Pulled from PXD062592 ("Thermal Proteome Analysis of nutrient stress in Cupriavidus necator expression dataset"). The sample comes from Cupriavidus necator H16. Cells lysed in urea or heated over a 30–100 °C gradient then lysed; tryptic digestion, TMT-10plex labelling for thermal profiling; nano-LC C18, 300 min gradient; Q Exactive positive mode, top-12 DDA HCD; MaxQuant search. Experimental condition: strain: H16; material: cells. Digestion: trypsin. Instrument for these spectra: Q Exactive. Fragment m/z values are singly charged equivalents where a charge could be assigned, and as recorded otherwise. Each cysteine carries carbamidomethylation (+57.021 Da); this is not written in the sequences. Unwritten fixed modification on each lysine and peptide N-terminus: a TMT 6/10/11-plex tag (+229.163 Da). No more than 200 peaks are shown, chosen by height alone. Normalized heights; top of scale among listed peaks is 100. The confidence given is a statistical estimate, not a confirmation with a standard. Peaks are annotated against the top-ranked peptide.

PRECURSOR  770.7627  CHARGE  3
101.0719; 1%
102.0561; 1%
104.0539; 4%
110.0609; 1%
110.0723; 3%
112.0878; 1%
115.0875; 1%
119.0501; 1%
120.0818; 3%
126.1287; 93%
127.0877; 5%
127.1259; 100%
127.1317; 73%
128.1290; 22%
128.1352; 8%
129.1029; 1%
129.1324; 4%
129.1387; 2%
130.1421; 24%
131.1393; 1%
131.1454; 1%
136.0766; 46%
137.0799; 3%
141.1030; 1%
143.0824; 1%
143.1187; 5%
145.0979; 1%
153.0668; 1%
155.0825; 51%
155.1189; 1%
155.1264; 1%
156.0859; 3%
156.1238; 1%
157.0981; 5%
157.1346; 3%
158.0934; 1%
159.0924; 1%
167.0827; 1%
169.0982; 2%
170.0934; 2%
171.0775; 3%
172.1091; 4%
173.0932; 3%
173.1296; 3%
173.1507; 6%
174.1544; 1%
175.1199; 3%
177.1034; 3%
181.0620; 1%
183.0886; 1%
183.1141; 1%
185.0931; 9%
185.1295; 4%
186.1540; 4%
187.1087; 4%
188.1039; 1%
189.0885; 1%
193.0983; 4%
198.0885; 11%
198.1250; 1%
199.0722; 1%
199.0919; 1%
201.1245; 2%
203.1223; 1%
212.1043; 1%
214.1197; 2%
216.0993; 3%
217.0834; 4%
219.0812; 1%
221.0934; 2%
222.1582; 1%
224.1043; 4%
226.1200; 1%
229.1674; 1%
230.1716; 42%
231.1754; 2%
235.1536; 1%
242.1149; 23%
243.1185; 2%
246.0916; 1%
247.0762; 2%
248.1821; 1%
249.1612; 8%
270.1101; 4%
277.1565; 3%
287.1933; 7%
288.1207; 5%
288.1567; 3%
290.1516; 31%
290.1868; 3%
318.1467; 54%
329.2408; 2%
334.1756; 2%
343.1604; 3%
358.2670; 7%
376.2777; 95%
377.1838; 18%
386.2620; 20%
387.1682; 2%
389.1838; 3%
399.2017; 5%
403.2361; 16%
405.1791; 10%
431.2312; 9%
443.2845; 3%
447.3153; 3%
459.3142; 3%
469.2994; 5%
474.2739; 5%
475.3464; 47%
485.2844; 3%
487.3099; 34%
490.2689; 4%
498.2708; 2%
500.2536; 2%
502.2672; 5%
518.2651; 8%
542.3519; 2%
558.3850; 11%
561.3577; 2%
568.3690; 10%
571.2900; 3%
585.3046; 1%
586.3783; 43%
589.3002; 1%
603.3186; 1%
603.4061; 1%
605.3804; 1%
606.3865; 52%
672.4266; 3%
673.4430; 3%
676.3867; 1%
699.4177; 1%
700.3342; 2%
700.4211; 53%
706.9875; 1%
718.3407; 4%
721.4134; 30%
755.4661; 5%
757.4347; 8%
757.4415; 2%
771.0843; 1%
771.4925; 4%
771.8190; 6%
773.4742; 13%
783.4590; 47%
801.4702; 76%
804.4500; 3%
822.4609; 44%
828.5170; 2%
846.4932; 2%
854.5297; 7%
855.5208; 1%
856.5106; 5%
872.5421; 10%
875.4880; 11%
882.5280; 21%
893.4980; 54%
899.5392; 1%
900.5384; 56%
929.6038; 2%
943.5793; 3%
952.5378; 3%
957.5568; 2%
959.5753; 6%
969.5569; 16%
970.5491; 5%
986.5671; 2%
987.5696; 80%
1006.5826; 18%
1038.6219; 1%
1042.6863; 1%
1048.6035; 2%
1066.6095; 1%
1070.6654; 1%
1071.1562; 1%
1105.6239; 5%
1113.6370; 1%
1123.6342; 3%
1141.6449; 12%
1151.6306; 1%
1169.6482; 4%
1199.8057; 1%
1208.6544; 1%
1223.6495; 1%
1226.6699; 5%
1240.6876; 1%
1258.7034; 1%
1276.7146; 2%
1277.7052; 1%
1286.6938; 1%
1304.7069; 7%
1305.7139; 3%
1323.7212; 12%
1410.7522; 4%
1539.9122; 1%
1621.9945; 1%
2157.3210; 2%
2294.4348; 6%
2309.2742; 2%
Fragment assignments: 376.2777 = y1, 475.3464 = y2, 606.3865 = y3, 721.4134 = y4, 822.4609 = y5, 893.4980 = y6, 1006.5826 = y7, 1169.6482 = y8, 1226.6699 = y9, 1323.7212 = y10, 1410.7522 = y11, 287.1933 = b1, 386.2620 = b2, 487.3099 = b3, 586.3783 = b4, 700.4211 = b5, 801.4702 = b6, 900.5384 = b7, 987.5696 = b8, 1141.6449 = b10, 1304.7069 = b11, 804.4500 = y5-H2O, 875.4880 = y6-H2O, 1151.6306 = y8-H2O, 1208.6544 = y9-H2O, 469.2994 = b3-H2O, 568.3690 = b4-H2O, 783.4590 = b6-H2O, 882.5280 = b7-H2O, 969.5569 = b8-H2O, 1066.6095 = b9-H2O, 1123.6342 = b10-H2O, 1286.6938 = b11-H2O, 358.2670 = a2, 459.3142 = a3, 558.3850 = a4, 672.4266 = a5, 773.4742 = a6, 872.5421 = a7, 959.5753 = a8, 1276.7146 = a11, 127.0877 = int(PG-CO), 145.0979 = int(AT-CO), 155.0825 = int(PG), 157.0981 = int(SP-CO), 157.1346 = int(IA-CO), 167.0827 = int(SP-H2O), 169.0982 = int(VS-H2O), 173.0932 = int(AT), 173.1296 = int(VT-CO), 183.1141 = int(VT-H2O), 185.0931 = int(SP), 185.1295 = int(IA), 187.1087 = int(VS), 188.1039 = int(NT-CO), 189.0885 = int(TD-CO), 193.0983 = int(GY-CO), 198.0885 = int(NT-H2O), 199.0722 = int(TD-H2O), 201.1245 = int(VT), 214.1197 = int(VN), 216.0993 = int(NT), 217.0834 = int(TD), 219.0812 = int(DM-CO), 221.0934 = int(GY), 224.1043 = int(SPG-H2O), 242.1149 = int(SPG), 247.0762 = int(DM), 249.1612 = int(YI-CO), 270.1101 = int(ATD-H2O), 277.1565 = int(YI), 288.1207 = int(ATD), 288.1567 = int(TVS), 318.1467 = int(PGY), 334.1756 = int(GYI), 405.1791 = int(SPGY), 431.2312 = int(PGYI), 502.2672 = int(PGYIA), 603.3186 = int(PGYIAT), 104.0539 = imm. M, 136.0766 = imm. Y, 230.1716 = cleaved tag, 126.1287 = reporter, 127.1259 = reporter, 127.1317 = reporter, 128.1290 = reporter, 128.1352 = reporter, 129.1324 = reporter, 129.1387 = reporter, 130.1421 = reporter, 131.1393 = reporter, 131.1454 = reporter, 137.0799 = imm. Y M+1, 156.0859 = int(PG) M+1, 199.0919 = int(NT-H2O) M+1, 231.1754 = cleaved tag M+1, 243.1185 = int(SPG) M+1, 1305.7139 = b11 M+1
Candidates, best first:
#1 GVTVNTVSPGYIATDMVK (confidence 0.99)
Mods: only the fixed ones
Formula: C97[13C]8H174N22[15N]2O31S
Mass error: -1.9 ppm
Backbone bonds with an ion: 17 of 17
Source protein: Acetoacetyl-CoA reductase (phaB, P14697)
Residues: 175-192